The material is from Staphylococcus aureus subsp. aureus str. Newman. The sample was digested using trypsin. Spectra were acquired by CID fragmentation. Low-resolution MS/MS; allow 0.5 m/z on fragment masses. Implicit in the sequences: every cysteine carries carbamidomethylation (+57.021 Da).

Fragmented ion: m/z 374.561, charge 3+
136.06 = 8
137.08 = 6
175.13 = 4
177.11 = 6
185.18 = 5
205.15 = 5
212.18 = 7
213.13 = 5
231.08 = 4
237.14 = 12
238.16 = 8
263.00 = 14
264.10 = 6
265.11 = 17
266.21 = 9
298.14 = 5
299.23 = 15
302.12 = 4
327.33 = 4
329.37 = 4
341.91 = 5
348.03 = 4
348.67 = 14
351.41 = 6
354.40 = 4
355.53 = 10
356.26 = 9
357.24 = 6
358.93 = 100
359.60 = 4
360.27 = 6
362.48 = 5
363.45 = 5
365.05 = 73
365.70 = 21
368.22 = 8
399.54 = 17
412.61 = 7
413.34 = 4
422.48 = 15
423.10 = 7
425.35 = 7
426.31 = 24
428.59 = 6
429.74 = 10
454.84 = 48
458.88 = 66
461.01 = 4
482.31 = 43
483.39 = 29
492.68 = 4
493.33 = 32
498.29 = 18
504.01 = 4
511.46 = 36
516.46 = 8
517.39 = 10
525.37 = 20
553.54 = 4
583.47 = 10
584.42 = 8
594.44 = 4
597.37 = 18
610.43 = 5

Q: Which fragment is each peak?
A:
* 185.18 = y1
* 298.14 = y2
* 426.31 = y3
* 525.37 = y4
* 429.74 = y7^2
* 498.29 = b4
* 597.37 = b5
* 299.23 = b5^2
* 348.67 = b6^2 or y6^2
* 136.06 = imm(Y)

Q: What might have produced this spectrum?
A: R[+10.0083]PYAVVQLR[+10.0083] [high, 99%]

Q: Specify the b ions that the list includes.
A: b4 and b5.

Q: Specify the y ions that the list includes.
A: y1, y2, y3, y4 and y7.